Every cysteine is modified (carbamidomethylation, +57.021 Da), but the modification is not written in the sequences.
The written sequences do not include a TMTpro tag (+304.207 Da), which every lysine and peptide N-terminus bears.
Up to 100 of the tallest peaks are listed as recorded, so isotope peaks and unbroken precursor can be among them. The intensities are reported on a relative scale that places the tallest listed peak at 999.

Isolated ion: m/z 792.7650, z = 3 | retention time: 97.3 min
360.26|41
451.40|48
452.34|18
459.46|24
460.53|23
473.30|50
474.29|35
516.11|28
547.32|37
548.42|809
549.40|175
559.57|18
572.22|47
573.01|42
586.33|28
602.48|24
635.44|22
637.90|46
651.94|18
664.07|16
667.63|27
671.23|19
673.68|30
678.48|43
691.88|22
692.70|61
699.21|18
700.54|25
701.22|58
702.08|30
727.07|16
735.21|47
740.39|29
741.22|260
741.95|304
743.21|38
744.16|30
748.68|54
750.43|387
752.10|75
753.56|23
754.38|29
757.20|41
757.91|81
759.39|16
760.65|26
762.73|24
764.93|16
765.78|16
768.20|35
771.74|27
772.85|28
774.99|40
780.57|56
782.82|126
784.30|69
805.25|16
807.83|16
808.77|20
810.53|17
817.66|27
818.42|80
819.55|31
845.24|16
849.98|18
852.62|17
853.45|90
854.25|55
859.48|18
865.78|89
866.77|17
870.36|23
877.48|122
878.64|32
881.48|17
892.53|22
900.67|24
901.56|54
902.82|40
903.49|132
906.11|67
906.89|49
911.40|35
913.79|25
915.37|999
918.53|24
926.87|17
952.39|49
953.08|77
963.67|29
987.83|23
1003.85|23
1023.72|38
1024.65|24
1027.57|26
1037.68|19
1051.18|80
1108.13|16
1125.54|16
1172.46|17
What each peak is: y1 451.40; y2 548.42; y5 877.48; b3 635.44; b5 911.40; b11^2+ 750.43; b13^2+ 865.78; b14^2+ 915.37; y1 13C 452.34; y2 13C 549.40; y5 13C 878.64
Best hit: VCALYIM(ox)AGTVDDVPK (0.90)
Mods: oxidation on M7
Molecular formula: C93[13C]14H176N20[15N]4O31S2
Calculated monoisotopic mass: 2375.2726 Da
Precursor mass error: +0.2 ppm
Share of listed intensity explained: 43%
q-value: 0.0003
Taxon: Homo sapiens
Measured neutral mass: 2375.273 Da

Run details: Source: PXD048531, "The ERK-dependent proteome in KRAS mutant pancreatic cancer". The specimen is from Homo sapiens. Conditions of this sample: material: cultured cells; health: pancreatic ductal adenocarcinoma (KRAS mutant); extract: total peptides (global proteome); multiplexed conditions: SCH772984 1 uM vs vehicle (DMSO), 1 h and 24 h; fraction: 8. The enzyme used for digestion was trypsin. Spectra were acquired by CID fragmentation; the instrument was Orbitrap Fusion Lumos. The fragment scans are low resolution (about ±0.5 m/z).